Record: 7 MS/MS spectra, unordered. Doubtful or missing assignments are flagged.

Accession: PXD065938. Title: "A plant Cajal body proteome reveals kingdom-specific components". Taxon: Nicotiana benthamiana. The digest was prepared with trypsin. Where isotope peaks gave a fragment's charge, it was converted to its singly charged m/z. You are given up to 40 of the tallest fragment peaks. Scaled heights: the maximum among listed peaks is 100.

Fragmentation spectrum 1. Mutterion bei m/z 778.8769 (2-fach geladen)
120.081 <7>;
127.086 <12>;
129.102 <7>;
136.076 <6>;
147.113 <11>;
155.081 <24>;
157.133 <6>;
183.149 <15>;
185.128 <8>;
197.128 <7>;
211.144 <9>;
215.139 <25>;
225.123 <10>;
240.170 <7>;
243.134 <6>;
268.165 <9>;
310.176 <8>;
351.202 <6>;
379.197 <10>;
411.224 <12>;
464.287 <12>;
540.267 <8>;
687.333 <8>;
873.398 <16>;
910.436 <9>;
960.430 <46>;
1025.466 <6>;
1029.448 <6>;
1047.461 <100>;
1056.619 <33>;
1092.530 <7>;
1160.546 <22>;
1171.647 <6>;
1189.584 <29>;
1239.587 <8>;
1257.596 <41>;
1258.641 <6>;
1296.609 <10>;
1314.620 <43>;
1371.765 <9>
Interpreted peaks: 147.113: y1, 310.176: y2, 411.224: y3, 540.267: y4, 687.333: y5, 873.398: y7, 960.430: y8, 1047.461: y9, 1160.546: y10, 1257.596: y11, 1314.620: y12, 243.134: b2, 129.102: y1-H2O, 1029.448: y9-H2O, 1239.587: y11-H2O, 1296.609: y12-H2O, 225.123: b2-H2O, 379.197: b4-H2O, 215.139: a2, 127.086: GP-CO internal, 155.081: GP internal, 183.149: PL-CO internal, 211.144: PL internal, 268.165: LGP internal, 120.081: immonium F, 136.076: immonium Y
Peptide candidates:
  ELGPLSSDAFETYK - near certain
Formula: C70H105N15O25
Calculated mass: 1555.7406 Da

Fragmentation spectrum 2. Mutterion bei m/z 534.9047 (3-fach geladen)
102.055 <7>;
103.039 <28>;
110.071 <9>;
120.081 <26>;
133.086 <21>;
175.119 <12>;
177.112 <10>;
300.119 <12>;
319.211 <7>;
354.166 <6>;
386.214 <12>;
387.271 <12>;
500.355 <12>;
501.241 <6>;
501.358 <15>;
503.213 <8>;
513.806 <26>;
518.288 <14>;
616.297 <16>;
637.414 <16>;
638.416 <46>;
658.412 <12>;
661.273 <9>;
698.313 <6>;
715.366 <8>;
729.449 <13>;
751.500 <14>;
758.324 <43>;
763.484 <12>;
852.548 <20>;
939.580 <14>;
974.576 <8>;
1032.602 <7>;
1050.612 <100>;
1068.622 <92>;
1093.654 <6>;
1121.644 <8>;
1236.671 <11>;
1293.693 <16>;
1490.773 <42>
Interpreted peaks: 175.119: y1, 386.214: y4, 501.241: y5, 661.273: y6, 758.324: y7, 698.313: b6, 120.081: immonium F
Peptide candidates:
  KDFGYSFPC[Carbamidomethyl]DGPGR - very likely
Formula: C71H99N19O22S
Calculated mass: 1601.6933 Da

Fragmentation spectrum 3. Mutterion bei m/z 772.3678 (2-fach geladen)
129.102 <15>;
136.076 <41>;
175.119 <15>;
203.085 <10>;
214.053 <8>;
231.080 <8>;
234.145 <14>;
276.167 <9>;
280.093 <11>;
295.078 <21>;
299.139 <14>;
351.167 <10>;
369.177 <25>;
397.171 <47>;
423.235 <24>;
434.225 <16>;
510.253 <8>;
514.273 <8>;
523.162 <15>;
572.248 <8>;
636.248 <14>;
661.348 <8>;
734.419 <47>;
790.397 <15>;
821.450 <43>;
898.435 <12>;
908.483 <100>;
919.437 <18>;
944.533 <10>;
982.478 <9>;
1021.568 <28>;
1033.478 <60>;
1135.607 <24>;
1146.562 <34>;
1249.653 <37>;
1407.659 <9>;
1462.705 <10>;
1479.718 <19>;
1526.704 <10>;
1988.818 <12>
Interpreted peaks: 175.119: y1, 514.273: y4, 136.076: immonium Y
Peptide candidates:
  VDYSGFM[Oxidation]TINPQR - toss-up
  SLANHASSDAADGSIK - long shot
Different peptides fit this precursor.

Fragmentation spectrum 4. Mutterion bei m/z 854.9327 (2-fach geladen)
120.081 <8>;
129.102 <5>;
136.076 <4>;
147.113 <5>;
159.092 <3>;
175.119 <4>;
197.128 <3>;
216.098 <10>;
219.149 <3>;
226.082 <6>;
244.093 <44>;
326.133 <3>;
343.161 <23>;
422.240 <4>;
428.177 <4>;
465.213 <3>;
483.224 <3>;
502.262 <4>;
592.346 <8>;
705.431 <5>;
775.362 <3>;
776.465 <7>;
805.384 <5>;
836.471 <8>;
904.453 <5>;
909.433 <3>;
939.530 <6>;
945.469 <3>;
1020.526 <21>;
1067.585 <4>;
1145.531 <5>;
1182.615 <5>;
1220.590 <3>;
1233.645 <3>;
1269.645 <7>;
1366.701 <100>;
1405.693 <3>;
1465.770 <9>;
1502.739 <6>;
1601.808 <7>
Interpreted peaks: 147.113: y1, 422.240: y4, 592.346: y6, 705.431: y7, 776.465: y8, 939.530: y9, 1067.585: y10, 1182.615: y11, 1269.645: y12, 1366.701: y13, 1465.770: y14, 244.093: b2, 343.161: b3, 129.102: y1-H2O, 226.082: b2-H2O, 326.133: b3-NH3, 216.098: a2, 197.128: VP internal, 428.177: PSDQ internal, 120.081: immonium F, 136.076: immonium Y
Peptide candidates:
  NEVPSDQYALGIAGFK - near certain
Formula: C77H117N19O25
Calculated mass: 1707.8468 Da

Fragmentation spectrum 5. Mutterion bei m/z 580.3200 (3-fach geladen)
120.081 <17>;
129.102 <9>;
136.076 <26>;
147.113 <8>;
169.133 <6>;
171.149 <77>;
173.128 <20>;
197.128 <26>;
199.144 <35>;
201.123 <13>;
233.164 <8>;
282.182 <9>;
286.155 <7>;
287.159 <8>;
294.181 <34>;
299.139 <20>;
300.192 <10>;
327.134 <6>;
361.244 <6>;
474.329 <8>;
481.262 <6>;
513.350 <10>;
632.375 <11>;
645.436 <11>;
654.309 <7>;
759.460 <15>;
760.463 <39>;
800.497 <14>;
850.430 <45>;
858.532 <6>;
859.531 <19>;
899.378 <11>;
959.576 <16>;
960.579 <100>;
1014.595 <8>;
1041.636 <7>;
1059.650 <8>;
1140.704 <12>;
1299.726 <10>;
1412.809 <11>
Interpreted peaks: 513.350: y4, 800.497: y7, 1014.595: y9, 1299.726: y12, 1412.809: y13, 327.134: b2, 299.139: a2, 136.076: immonium Y
Peptide candidates:
  YYIGDIDVSTVPLKR - very likely
Formula: C80H127N19O24
Calculated mass: 1737.9301 Da

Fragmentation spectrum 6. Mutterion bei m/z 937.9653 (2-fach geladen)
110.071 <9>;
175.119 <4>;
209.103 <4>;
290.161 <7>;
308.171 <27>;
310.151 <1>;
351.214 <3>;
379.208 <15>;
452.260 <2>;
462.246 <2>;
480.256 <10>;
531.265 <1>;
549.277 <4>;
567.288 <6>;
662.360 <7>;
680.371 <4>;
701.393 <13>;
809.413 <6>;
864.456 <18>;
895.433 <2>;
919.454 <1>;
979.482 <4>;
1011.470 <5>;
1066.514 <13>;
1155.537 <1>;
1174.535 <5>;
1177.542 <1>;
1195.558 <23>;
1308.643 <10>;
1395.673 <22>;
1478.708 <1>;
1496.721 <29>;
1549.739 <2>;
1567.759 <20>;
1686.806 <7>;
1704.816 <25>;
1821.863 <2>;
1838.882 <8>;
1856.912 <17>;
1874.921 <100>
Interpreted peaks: 175.119: y1, 701.393: y7, 864.456: y8, 979.482: y9, 1066.514: y10, 1195.558: y11, 1308.643: y12, 1395.673: y13, 1496.721: y14, 1567.759: y15, 1704.816: y16, 308.171: b3, 379.208: b4, 480.256: b5, 567.288: b6, 680.371: b7, 809.413: b8, 1011.470: b10, 1174.535: b11, 1177.542: y11-H2O, 1478.708: y14-H2O, 1549.739: y15-H2O, 1686.806: y16-H2O, 290.161: b3-H2O, 462.246: b5-H2O, 549.277: b6-H2O, 662.360: b7-H2O, 351.214: a4, 452.260: a5, 1874.921: precursor, 209.103: HA internal, 310.151: HAT internal, 110.071: immonium H
Peptide candidates:
  GLHATSIESDYPGSTLAR - near certain
Formula: C80H127N23O29
Calculated mass: 1873.9170 Da

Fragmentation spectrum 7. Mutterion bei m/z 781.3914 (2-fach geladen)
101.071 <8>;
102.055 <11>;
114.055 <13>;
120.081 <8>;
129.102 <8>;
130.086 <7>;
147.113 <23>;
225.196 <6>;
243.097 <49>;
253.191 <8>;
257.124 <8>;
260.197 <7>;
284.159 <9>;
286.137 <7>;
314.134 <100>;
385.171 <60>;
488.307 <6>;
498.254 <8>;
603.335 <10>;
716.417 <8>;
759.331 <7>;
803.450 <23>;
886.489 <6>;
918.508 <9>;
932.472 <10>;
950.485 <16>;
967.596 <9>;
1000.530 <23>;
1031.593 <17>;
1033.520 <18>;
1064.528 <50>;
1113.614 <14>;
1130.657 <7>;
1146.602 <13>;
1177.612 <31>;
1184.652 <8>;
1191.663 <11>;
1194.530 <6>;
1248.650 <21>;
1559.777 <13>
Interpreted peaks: 147.113: y1, 260.197: y2, 488.307: y4, 603.335: y5, 716.417: y6, 803.450: y7, 950.485: y8, 1064.528: y9, 1177.612: y10, 1248.650: y11, 114.055: b1, 243.097: b2, 314.134: b3, 385.171: b4, 498.254: b5, 759.331: b7, 129.102: y1-H2O, 130.086: y1-NH3, 886.489: y8-CH4SO, 932.472: y8-H2O, 1000.530: y9-CH4SO, 1113.614: y10-CH4SO, 1184.652: y11-CH4SO, 286.137: a3, 102.055: immonium E
Peptide candidates:
  [Acetyl]-AEAALNM[Oxidation]SLDDLIK - near certain
Formula: C66H112N16O25S
Calculated mass: 1560.7705 Da